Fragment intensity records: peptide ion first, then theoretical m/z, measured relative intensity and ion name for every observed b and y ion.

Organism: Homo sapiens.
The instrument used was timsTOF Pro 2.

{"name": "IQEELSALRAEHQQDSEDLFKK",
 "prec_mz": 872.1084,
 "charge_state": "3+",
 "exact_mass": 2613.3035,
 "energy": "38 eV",
 "Mz": [371.193, 422.276, 500.235, 535.360, 613.319, 619.307, 620.830, 650.387, 689.360, 753.389, 779.430, 787.876, 817.418, 865.926, 866.462, 874.932, 884.472, 922.469, 957.987, 981.489, 1001.503, 1040.483, 1040.573, 1058.045, 1097.025, 1109.547, 1122.566, 1170.559, 1187.088, 1237.606, 1240.653, 1251.117],
 "y": [184, 205, 999, 330, 421, 389, 281, 502, 416, 432, 259, 454, 124, 551, 265, 292, 113, 567, 524, 351, 367, 346, 367, 319, 108, 286, 319, 351, 599, 421, 124, 340],
 "assignment": ["b3", "y3", "b4", "y4", "b5", "y10^2+", "b11^2+", "y5", "b12^2+", "b13^2+", "y6", "y13^2+", "b14^2+", "y14^2+", "y7", "b15^2+", "b8", "y15^2+", "y16^2+", "y8", "y17^2+", "b18^2+", "b9", "y18^2+", "b19^2+", "y9", "y19^2+", "b20^2+", "y20^2+", "y10", "b11", "y21^2+"]}

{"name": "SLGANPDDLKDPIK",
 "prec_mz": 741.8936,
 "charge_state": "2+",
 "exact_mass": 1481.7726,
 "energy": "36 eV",
 "Mz": [713.456, 1040.562, 1126.537, 1154.605, 1282.664],
 "y": [283, 686, 522, 999, 805],
 "assignment": ["y6", "y9", "b11", "y10", "y12"]}

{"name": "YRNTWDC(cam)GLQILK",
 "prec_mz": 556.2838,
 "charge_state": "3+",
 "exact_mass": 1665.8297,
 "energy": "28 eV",
 "Mz": [260.197, 320.172, 361.174, 373.281, 418.688, 434.215, 498.703, 501.340, 535.262, 614.424, 671.445, 721.342, 831.476, 836.369, 946.503, 1053.421, 1132.582],
 "y": [782, 669, 650, 575, 424, 650, 999, 490, 452, 594, 613, 603, 999, 650, 631, 622, 669],
 "assignment": ["y2", "b2", "b5^2+", "y3", "b6^2+", "b3", "b7^2+", "y4", "b4", "y5", "y6", "b5", "y7", "b6", "y8", "b8", "y9"]}

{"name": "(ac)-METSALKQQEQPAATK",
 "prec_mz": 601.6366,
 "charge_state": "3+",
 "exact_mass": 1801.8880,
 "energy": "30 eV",
 "Mz": [303.101, 487.287, 564.804, 621.346, 656.865, 700.381, 744.389, 750.904, 1000.506],
 "y": [480, 629, 330, 999, 370, 700, 362, 496, 275],
 "assignment": ["b2", "y5", "y10^2+", "y11^2+", "y12^2+", "y13^2+", "y7", "y14^2+", "y9"]}